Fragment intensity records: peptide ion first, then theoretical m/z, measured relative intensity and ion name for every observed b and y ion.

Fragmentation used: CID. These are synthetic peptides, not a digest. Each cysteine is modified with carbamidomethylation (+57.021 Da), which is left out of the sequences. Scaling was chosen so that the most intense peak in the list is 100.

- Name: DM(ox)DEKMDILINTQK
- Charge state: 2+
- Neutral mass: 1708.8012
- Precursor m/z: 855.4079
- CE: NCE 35
263.070 / 3 <b2>; 275.171 / 3 <y2>; 376.219 / 11 <y3>; 378.097 / 8 <b3>; 415.261 / 1 <y7^2>; 441.154 / 2 <b7^2>; 472.774 / 9 <y8^2>; 490.262 / 47 <y4>; 497.696 / 3 <b8^2>; 507.139 / 15 <b4>
538.294 / 2 <y9^2>; 554.238 / 5 <b9^2>; 602.342 / 9 <y10^2>; 603.346 / 41 <y5>; 610.781 / 5 <b10^2>; 635.234 / 5 <b5>; 666.863 / 20 <y11^2>; 667.802 / 16 <b11^2>; 716.430 / 50 <y6>; 718.326 / 6 <b12^2>
724.377 / 25 <y12^2>; 766.275 / 27 <b6>; 782.355 / 10 <b13^2>; 797.894 / 100 <y13^2>; 829.514 / 45 <y7>; 881.302 / 23 <b7>; 944.541 / 41 <y8>; 994.386 / 27 <b8>; 1075.582 / 58 <y9>; 1107.470 / 28 <b9>
1203.677 / 31 <y10>; 1220.554 / 38 <b10>; 1332.719 / 10 <y11>; 1334.597 / 8 <b11>; 1435.644 / 6 <b12>; 1447.746 / 6 <y12>; 1563.703 / 3 <b13>

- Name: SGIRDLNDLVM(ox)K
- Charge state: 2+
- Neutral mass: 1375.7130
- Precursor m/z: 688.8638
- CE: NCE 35
294.148 / 27 <y2>; 393.217 / 7 <y3>; 506.301 / 53 <y4>; 529.273 / 13 <b5>; 542.293 / 7 <b10^2>; 615.811 / 7 <b11^2>; 756.400 / 7 <b7>; 848.455 / 7 <y7>; 871.427 / 100 <b8>; 984.511 / 33 <b9>
1083.579 / 87 <b10>; 1230.615 / 20 <b11>

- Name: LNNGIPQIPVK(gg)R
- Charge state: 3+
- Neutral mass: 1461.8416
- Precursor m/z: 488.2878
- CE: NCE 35
175.119 / 2 <y1>; 228.134 / 6 <b2>; 307.193 / 60 <y4^2>; 342.177 / 2 <b3>; 363.735 / 7 <y5^2>; 399.199 / 3 <b4>; 417.257 / 9 <y2>; 427.764 / 1 <y6^2>; 476.290 / 48 <y7^2>; 512.283 / 18 <b5>
516.325 / 4 <y3>; 532.832 / 4 <y8^2>; 561.343 / 8 <y9^2>; 609.336 / 4 <b6>; 613.378 / 100 <y4>; 618.365 / 26 <y10^2>; 675.386 / 13 <y11^2>; 726.462 / 5 <y5>; 737.394 / 40 <b7>; 850.478 / 10 <b8>
951.573 / 3 <y7>

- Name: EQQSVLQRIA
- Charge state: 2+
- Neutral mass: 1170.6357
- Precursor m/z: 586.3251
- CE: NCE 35
203.139 / 8 <y2>; 258.108 / 4 <b2>; 350.229 / 4 <y6^2>; 359.240 / 35 <y3>; 386.167 / 4 <b3>; 457.775 / 8 <y8^2>; 473.199 / 4 <b4>; 485.259 / 40 <b8^2>; 487.299 / 35 <y4>; 521.804 / 6 <y9^2>
541.801 / 100 <b9^2>; 572.267 / 10 <b5>; 600.383 / 69 <y5>; 685.352 / 6 <b6>; 699.451 / 8 <y6>; 786.483 / 15 <y7>; 813.410 / 6 <b7>; 914.542 / 12 <y8>; 969.511 / 10 <b8>

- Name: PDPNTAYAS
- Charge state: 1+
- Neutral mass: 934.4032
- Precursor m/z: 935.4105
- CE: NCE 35
424.183 / 5 <b4>; 512.235 / 5 <y5>; 525.230 / 1 <b5>; 596.267 / 27 <b6>; 723.331 / 100 <y7>; 759.331 / 45 <b7>; 830.368 / 51 <b8>

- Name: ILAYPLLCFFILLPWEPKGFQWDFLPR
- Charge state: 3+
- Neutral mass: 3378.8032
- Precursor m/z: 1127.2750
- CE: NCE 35
461.276 / 9 <b4>; 532.324 / 9 <y4>; 901.954 / 91 <y14^2>; 958.496 / 64 <y15^2>; 1015.038 / 18 <y16^2>; 1071.580 / 18 <y17^2>; 1145.115 / 27 <y18^2>; 1218.649 / 36 <y19^2>; 1298.664 / 100 <y20^2>; 1355.206 / 45 <y21^2>
1411.748 / 18 <y22^2>; 1464.832 / 9 <b12>; 1541.806 / 45 <y24^2>; 1577.916 / 91 <b13>; 1802.901 / 18 <y14>

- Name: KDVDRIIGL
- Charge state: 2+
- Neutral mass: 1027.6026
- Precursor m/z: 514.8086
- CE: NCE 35
189.123 / 8 <y2>; 244.129 / 9 <b2>; 286.200 / 2 <y5^2>; 302.207 / 6 <y3>; 307.666 / 4 <b5^2>; 343.198 / 3 <b3>; 343.713 / 2 <y6^2>; 364.208 / 10 <b6^2>; 393.248 / 1 <y7^2>; 415.292 / 18 <y4>
420.751 / 78 <b7^2>; 449.261 / 21 <b8^2>; 450.761 / 2 <y8^2>; 458.225 / 38 <b4>; 571.393 / 26 <y5>; 614.326 / 6 <b5>; 686.420 / 21 <y6>; 727.410 / 16 <b6>; 785.488 / 47 <y7>; 840.494 / 10 <b7>
897.515 / 3 <b8>; 900.515 / 100 <y8>

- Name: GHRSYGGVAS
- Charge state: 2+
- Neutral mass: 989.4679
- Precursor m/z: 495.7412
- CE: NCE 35
177.087 / 2 <y2>; 358.167 / 1 <b7^2>; 390.198 / 1 <y5>; 398.701 / 2 <y8^2>; 407.701 / 36 <b8^2>; 438.221 / 2 <b4>; 443.220 / 100 <b9^2>; 601.284 / 2 <b5>; 658.306 / 2 <b6>; 715.327 / 2 <b7>
796.395 / 3 <y8>; 814.395 / 14 <b8>